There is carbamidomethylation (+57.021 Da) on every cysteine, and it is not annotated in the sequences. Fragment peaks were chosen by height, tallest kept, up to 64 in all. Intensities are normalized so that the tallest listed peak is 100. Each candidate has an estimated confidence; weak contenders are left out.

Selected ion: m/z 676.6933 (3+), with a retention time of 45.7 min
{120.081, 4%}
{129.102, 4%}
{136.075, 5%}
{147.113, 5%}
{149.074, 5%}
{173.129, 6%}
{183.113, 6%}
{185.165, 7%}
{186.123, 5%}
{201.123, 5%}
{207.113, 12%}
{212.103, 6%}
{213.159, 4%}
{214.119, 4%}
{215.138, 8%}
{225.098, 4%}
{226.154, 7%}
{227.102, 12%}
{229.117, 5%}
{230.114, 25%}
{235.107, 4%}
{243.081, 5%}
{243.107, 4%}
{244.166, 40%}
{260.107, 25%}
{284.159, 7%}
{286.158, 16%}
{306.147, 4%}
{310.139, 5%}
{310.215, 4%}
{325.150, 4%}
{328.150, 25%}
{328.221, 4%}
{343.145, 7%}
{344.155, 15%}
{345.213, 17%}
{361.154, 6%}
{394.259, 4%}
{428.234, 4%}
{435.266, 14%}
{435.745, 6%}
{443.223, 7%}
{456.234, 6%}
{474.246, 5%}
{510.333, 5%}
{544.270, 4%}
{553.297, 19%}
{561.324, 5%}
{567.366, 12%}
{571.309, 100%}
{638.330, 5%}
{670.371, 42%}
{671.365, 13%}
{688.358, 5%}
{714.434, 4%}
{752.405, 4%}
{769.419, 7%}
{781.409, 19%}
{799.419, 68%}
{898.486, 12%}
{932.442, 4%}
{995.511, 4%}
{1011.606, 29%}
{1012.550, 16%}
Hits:
* MQTLLTVTQNVEVPETPK, 99%
Mods: none
Theoretical neutral mass: 2027.0609 Da
Precursor error: -1.4 ppm
Intensity explained: 72%
Bonds covered: 9 of 17
Taxon: Homo sapiens
Observed mass: 2027.058 Da
Peak assignments:
- 129.102: y1-H2O
- 147.113: y1
- 173.129: int(TV-CO)
- 183.113: int(TV-H2O)
- 186.123: int(NV-CO)
- 201.123: int(TV)
- 212.103: int(QT-H2O)
- 214.119: int(NV)
- 215.138: int(TL)
- 226.154: y2-H2O
- 227.102: int(PE)
- 229.117: y4-NH3²⁺
- 230.114: int(QT)
- 243.081: b2-NH3
- 243.107: int(QN)
- 244.166: y2
- 260.107: b2
- 286.158: y5²⁺
- 310.139: int(PET-H2O)
- 310.215: int(TLL-H2O)
- 328.150: int(PET)
- 328.221: int(TLL)
- 343.145: b3-H2O
- 344.155: int(TQN)
- 345.213: y3
- 361.154: b3
- 443.223: int(VTQN)
- 553.297: y5-H2O
- 571.309: y5
- 670.371: y6
- 781.409: y7-H2O
- 799.419: y7
- 898.486: y8
- 995.511: y9-NH3

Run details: The sample material stems from Homo sapiens. Fragmentation mode: HCD.